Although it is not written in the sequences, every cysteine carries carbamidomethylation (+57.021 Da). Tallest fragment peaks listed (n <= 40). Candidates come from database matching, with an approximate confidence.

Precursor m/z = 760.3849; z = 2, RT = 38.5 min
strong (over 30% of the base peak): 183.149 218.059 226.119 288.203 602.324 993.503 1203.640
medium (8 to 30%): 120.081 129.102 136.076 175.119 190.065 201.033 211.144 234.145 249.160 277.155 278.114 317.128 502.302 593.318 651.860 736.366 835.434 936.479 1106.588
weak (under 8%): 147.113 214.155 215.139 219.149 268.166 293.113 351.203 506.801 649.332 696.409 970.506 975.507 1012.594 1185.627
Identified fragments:
* 147.113 = y1
* 234.145 = y2
* 649.332 = y6
* 736.366 = y7
* 835.434 = y8
* 936.479 = y9
* 993.503 = y10
* 1106.588 = y11
* 1203.640 = y12
* 602.324 = y12++
* 651.860 = y13++
* 218.059 = b2
* 317.128 = b3
* 129.102 = y1-H2O
* 1185.627 = y12-H2O
* 593.318 = y12-H2O++
* 190.065 = a2
* 183.149 = int(PL-CO)
* 211.144 = int(PL)
* 268.166 = int(PLG)
Top hit: GCVPLGTVSCAALSK, 0.99
Modifications: only the fixed ones | Molecular formula: C63H110N18O21S2 | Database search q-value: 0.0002 | Protein's organism: Psylliodes chrysocephalus | Measured neutral mass: 1518.755 Da

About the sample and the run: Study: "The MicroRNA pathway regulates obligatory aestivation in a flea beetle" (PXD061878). The biological material was derived from Psylliodes chrysocephalus. Sample details: material: whole body, adult females (pool of 4). The enzyme used for digestion was trypsin. The instrument was Q Exactive, and the fragmentation method was HCD.